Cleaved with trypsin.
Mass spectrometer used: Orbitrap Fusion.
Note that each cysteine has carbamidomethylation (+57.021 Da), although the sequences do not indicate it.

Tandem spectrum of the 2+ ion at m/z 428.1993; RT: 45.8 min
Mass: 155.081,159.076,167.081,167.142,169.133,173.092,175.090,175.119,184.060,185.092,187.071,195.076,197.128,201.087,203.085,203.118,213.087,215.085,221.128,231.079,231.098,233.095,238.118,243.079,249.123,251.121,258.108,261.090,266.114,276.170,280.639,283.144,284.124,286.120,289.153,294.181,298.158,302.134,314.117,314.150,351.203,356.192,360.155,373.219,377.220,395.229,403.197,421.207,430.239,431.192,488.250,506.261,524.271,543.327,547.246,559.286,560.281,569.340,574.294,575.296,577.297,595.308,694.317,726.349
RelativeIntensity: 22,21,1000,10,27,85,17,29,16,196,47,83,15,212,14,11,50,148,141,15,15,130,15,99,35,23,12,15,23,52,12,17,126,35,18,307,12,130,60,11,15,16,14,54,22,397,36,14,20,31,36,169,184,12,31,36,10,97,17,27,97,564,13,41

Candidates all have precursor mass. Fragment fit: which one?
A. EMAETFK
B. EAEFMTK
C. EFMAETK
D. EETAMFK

Candidate A: EMAETFK. Totals of matched b and y ions: 7 for A, 2 for B, 1 for C and 2 for D.

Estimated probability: 0.99
Interpreted peaks: [(173.092, "int AE-CO"), (175.090, "int MA-CO"), (201.087, "int AE"), (203.085, "int MA"), (213.087, "int ET-H2O"), (221.128, "int TF-CO"), (231.098, "int ET"), (233.095, "a2"), (243.079, "b2-H2O"), (249.123, "int TF"), (261.090, "b2"), (276.170, "y2-H2O"), (284.124, "int AET-H2O"), (289.153, "y5-H2O^2"), (294.181, "y2"), (298.158, "y5^2"), (302.134, "int AET"), (314.117, "b3-H2O"), (377.220, "y3-H2O"), (395.229, "y3"), (506.261, "y4-H2O"), (524.271, "y4"), (577.297, "y5-H2O"), (595.308, "y5"), (726.349, "y6")]